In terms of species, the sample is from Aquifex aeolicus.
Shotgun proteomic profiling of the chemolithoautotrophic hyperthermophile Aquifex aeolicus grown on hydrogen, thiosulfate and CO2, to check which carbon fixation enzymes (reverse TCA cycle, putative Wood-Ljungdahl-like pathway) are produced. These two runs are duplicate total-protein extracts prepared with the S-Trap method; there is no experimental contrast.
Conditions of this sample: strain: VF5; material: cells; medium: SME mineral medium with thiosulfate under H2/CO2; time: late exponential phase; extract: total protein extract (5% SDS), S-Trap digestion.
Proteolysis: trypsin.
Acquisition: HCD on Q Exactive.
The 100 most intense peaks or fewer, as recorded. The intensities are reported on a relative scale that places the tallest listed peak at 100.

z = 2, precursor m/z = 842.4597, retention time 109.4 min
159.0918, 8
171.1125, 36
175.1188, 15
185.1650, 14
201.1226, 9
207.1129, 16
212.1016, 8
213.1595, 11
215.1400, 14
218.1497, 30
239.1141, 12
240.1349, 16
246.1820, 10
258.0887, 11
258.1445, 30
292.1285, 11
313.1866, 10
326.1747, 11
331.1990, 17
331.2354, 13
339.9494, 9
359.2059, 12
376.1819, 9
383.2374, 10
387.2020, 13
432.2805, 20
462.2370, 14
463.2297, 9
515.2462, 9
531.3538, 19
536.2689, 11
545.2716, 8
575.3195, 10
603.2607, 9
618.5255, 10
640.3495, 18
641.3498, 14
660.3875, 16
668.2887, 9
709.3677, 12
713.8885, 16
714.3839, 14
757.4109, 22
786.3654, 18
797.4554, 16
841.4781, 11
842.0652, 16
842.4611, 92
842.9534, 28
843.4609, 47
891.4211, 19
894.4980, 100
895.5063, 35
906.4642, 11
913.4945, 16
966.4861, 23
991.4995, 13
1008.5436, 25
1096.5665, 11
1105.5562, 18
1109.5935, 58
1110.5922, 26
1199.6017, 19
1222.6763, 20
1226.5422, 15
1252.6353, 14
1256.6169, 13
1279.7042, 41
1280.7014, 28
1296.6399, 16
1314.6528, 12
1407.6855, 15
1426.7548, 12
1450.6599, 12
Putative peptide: GLSFGLTNPHEVTLAK (almost certain, 99%)
Chemical formula: C76H122N20O23
Calculated mass: 1682.8992 Da
Precursor error: +3.4 ppm
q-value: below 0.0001
Precursor neutral mass: 1682.905 Da
Order not fixed by the main ion series: G1-L2, A15-K16
Peaks accounted for:
b2 171.1125
y2-17 201.1226
internal NP 212.1016
internal LT 215.1400
y2 218.1497
b3-18 240.1349
b3 258.1445
internal SFG 292.1285
y3 331.2354
b4-18 387.2020
y4 432.2805
b5 462.2370
internal PHEV 463.2297
y5 531.3538
b6 575.3195
y12^2 640.3495
y6 660.3875
y13^2 713.8885
y13^2+i 714.3839
y14^2 757.4109
y7 797.4554
precursor^2 842.4611
y8 894.4980
y8+i 895.5063
y9 1008.5436
y10 1109.5935
y10+i 1110.5922
y11 1222.6763
b12 1252.6353
y12 1279.7042
y12+i 1280.7014
y13 1426.7548